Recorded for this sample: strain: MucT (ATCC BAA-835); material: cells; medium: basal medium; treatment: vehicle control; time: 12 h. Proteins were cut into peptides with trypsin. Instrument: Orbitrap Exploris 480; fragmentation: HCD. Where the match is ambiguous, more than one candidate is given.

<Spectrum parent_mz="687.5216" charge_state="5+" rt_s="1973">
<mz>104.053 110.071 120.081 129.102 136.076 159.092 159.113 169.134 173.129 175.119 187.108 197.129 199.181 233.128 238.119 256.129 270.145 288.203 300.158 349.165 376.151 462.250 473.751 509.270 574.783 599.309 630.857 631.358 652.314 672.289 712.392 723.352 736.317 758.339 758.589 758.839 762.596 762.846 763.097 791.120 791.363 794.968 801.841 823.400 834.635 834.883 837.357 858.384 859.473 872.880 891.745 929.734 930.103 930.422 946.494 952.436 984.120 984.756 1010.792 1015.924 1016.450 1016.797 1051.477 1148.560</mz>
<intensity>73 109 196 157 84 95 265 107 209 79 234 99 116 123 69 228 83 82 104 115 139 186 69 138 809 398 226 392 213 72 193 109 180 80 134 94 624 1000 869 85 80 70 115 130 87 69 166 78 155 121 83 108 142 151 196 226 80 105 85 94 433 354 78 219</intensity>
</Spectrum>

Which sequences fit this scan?
VSSLPYDVMNHREAEEMAAGNDASFLHIC[Propionamide]R (90%)

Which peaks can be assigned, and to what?
y1 175.119
y2 349.165
y3 462.250
y4 599.309
y4(2+) 300.158
y5 712.392
y7 946.494
y7(2+) 473.751
y8(2+) 509.270
y11(2+) 652.314
y13(2+) 723.352
y22(3+) 858.384
y26(3+) 1016.450
b2 187.108
b3-18 256.129
a2 159.113
internal PYD 376.151
imm. M 104.053
imm. H 110.071
imm. F 120.081
imm. Y 136.076

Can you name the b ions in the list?
b2.

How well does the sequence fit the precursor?
+1.9 ppm, based on a calculated m/z of 687.5203.